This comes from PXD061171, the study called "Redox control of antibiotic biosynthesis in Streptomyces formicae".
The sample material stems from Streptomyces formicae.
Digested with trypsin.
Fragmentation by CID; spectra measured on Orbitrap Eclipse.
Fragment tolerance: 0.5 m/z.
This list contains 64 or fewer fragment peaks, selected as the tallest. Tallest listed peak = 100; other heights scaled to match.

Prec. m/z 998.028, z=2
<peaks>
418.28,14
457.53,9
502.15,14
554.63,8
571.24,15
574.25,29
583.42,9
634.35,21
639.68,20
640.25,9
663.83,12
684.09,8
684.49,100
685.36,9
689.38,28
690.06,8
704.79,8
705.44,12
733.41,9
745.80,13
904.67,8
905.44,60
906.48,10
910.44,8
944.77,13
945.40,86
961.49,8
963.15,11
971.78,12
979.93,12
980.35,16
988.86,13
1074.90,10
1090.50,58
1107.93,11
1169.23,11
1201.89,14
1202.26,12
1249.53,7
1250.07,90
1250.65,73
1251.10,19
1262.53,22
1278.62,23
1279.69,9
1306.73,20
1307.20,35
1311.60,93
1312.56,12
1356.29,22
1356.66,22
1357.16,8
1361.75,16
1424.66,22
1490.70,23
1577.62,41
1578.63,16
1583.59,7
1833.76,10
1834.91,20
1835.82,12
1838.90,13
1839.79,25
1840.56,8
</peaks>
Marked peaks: 571.24 (y4+), 684.49 (y5+ +L), 1090.50 (y8+ +YQD), 1262.53 (y10+ +GD), 1361.75 (y11+ +V), 1490.70 (y12+ +E), 745.80 (y12++), 1577.62 (y13+ +S), 418.28 (b1+ +(+304.21)-L), 634.35 (b3+ +SE), 733.41 (b4+ +V), 905.44 (b6+ +GD), 1311.60 (b9+ +YQD), 1424.66 (b10+ +L), 910.44 (y7-NH3+), 705.44 (a4+), 988.86 (precursor-H2O++), 685.36 (y5+ isotope), 906.48 (b6+ isotope), 1312.56 (b9+ isotope), 1578.63 (y13+ isotope)
Hits:
  (+304.21)-LSEVGDYQDLPIWR [secure, 99%]
Formula: C85[13C]7H140N20[15N]2O27
Intensity explained: 42%
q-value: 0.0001